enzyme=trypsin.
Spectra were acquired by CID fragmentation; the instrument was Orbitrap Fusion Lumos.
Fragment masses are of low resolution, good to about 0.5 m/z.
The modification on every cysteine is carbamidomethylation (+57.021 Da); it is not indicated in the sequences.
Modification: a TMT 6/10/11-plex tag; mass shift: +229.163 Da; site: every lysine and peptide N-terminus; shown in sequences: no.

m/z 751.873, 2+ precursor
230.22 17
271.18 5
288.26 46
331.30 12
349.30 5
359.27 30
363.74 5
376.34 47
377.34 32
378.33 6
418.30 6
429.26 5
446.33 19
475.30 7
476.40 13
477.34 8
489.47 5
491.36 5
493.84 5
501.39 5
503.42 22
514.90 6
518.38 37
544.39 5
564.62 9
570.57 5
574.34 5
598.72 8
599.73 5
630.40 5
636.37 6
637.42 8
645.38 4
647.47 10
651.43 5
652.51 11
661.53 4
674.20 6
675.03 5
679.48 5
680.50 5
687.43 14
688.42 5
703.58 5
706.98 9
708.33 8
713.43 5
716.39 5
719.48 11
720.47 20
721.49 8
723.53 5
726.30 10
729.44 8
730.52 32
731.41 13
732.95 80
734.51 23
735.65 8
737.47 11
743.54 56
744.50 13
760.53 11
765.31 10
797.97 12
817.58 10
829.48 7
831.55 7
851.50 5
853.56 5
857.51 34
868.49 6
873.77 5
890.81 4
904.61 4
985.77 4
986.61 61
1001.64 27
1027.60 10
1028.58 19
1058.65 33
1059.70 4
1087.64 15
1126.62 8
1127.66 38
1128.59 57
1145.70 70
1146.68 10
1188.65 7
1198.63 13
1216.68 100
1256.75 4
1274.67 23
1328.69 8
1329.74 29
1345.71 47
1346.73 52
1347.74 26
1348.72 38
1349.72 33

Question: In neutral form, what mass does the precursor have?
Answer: 1501.731 Da, from (m/z − 1.00728) × 2.

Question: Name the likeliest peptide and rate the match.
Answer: FVCDTCDK
ID confidence: high, 95%
Lower-ranked matches: nothing close

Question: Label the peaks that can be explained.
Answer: 349.30 = a1; 359.27 = y1-17; 376.34 = y1; 476.40 = b2; 491.36 = y2; 636.37 = b3; 651.43 = y3; 723.53 = a4; 734.51 = y4-18; 735.65 = y4-18 13C; 1027.60 = y6; 1126.62 = y7; 1127.66 = b7